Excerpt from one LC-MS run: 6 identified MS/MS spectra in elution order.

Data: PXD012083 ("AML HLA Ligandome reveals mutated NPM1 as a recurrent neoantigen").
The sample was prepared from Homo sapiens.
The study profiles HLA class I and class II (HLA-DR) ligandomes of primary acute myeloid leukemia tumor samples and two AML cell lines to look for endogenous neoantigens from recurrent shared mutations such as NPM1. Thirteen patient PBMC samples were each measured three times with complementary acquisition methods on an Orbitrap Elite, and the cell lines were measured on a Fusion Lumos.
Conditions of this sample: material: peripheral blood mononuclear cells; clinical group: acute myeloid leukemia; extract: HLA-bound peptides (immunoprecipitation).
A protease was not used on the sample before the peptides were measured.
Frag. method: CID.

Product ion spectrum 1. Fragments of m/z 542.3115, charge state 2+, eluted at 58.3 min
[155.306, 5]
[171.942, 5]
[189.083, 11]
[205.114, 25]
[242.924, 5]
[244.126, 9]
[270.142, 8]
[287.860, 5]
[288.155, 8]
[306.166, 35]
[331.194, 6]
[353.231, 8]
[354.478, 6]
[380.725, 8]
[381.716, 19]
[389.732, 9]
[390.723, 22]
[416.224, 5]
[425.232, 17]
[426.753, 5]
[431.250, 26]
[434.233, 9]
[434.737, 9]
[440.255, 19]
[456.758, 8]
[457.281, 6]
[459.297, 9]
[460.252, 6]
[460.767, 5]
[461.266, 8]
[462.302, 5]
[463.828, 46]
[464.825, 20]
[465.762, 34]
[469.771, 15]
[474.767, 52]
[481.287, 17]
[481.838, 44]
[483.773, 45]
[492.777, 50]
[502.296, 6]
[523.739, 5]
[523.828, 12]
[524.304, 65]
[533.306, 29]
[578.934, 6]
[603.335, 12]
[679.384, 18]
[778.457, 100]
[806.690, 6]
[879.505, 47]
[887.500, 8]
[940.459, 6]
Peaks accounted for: y3 at 306.166, y6 at 603.335, y8 at 887.500, y9²⁺ at 492.777, b3 at 353.231, b4 at 481.287, b6 at 679.384, b7 at 778.457, b7²⁺ at 389.732, b8 at 879.505, b8²⁺ at 440.255, b9²⁺ at 483.773, y3-H2O at 288.155, b6-H2O²⁺ at 331.194, b7-H2O²⁺ at 380.725, b8-H2O²⁺ at 431.250, b9-H2O²⁺ at 474.767, precursor-H2O²⁺ at 533.306
Candidate sequences:
* VPRQPTVTSV | 99%
Bonds covered: 8 of 9

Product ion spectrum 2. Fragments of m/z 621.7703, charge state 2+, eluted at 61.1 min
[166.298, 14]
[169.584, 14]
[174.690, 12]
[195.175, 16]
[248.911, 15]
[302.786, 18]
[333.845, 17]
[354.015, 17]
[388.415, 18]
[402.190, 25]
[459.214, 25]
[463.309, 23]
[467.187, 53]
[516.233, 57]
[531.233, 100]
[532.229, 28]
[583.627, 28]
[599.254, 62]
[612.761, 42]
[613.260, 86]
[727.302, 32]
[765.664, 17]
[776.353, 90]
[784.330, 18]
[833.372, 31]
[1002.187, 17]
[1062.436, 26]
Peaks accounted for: y5 at 467.187, y7 at 727.302, y8 at 784.330, b3 at 402.190, b4 at 459.214, b5 at 516.233, b7 at 776.353, b8 at 833.372, b11²⁺ at 531.233, precursor-H2O²⁺ at 612.761, precursor-NH3²⁺ at 613.260
Candidate sequences:
* RNMGGPYGGGNY | 99%
Bonds covered: 6 of 11

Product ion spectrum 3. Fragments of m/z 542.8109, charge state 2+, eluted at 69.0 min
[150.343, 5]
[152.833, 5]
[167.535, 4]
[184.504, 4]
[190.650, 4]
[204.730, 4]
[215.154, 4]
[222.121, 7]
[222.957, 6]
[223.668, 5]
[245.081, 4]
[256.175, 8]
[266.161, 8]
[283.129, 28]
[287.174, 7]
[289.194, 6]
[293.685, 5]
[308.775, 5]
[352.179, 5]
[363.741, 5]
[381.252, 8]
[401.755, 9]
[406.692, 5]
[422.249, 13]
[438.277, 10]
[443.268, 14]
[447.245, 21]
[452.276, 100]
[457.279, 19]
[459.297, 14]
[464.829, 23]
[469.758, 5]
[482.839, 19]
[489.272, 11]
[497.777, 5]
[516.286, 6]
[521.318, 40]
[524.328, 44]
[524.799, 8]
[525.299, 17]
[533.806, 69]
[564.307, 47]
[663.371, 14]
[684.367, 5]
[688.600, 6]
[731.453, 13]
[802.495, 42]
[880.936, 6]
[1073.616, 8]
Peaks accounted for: y2 at 283.129, y5 at 564.307, y6 at 663.371, b2 at 266.161, b4 at 422.249, b5 at 521.318, b7 at 731.453, b8 at 802.495, b8²⁺ at 401.755, b9²⁺ at 452.276, y9-H2O²⁺ at 469.758, b9-H2O²⁺ at 443.268, precursor-H2O²⁺ at 533.806, internal-VPLA at 381.252
Candidate sequences:
* KHGVVPLATY | 99%
Bonds covered: 6 of 9

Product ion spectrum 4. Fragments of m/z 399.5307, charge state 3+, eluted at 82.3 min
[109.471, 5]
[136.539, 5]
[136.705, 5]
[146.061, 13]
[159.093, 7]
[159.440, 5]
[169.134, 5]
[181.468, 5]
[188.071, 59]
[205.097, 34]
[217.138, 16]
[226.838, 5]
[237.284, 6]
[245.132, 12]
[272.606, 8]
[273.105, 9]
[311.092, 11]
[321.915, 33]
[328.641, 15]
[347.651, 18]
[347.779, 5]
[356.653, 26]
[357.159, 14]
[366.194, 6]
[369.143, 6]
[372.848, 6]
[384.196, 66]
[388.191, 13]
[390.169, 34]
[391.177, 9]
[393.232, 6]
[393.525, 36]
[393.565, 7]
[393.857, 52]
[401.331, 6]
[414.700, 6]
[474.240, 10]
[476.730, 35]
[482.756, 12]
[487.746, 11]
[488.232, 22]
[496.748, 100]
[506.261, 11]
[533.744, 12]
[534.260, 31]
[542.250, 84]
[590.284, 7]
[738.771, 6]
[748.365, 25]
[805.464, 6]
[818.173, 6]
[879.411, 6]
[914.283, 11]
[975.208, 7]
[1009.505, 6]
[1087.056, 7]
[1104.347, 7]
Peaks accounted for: y1 at 205.097, y7²⁺ at 476.730, y8²⁺ at 542.250, b2 at 245.132, b6²⁺ at 366.194, b8²⁺ at 496.748, b7-NH3²⁺ at 414.700, b8-H2O²⁺ at 487.746, b8-NH3²⁺ at 488.232, a2 at 217.138, precursor-H2O³⁺ at 393.525, precursor-NH3³⁺ at 393.857, W immonium at 159.093
Candidate sequences:
* IMKDKDNFW | 98%
Bonds covered: 4 of 8

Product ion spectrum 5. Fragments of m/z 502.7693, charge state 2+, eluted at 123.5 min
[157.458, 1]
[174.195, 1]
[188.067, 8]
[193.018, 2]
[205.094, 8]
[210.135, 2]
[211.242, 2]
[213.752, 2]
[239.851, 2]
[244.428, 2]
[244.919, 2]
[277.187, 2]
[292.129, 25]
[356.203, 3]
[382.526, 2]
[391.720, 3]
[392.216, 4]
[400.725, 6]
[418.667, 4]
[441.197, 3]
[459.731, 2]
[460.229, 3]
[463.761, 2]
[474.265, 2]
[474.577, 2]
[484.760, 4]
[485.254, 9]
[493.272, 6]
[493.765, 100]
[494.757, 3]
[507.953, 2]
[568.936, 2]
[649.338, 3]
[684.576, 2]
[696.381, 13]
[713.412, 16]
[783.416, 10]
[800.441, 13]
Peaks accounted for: y1 at 205.094, y2 at 292.129, y5 at 649.338, b3 at 356.203, b6 at 713.412, b7 at 800.441, b7²⁺ at 400.725, b4-H2O at 485.254, b6-NH3 at 696.381, b7-NH3 at 783.416, b7-H2O²⁺ at 391.720, b7-NH3²⁺ at 392.216, precursor-H2O²⁺ at 493.765
Candidate sequences:
* QARFPLSW | 85%
* something else | 15%
Bonds covered: 3 of 7

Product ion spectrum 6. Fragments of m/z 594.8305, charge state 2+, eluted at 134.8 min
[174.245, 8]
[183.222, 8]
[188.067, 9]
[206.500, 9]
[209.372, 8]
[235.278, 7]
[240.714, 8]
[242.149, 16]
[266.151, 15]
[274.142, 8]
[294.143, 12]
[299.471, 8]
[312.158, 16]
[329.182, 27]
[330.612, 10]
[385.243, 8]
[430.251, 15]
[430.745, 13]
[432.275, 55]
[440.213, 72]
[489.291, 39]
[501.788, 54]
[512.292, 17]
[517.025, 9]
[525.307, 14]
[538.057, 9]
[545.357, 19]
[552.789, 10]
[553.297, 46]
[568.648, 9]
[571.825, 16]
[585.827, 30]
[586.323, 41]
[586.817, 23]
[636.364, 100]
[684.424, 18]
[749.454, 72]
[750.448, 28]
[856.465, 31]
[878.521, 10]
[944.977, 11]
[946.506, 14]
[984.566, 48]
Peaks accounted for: y3 at 489.291, y4 at 636.364, y5 at 749.454, b3 at 312.158, b4 at 440.213, b5 at 553.297, b7 at 856.465, b8 at 984.566, y6-NH3²⁺ at 430.745, b3-H2O at 294.143, a5 at 525.307, precursor-H2O²⁺ at 585.827, precursor-NH3²⁺ at 586.323, internal-LQ at 242.149, internal-SLQ at 329.182, internal-FRK at 432.275, internal-IFRK at 545.357
Candidate sequences:
* [Gln->pyro-Glu]-QSLQIFRKW | 99%
Bonds covered: 6 of 8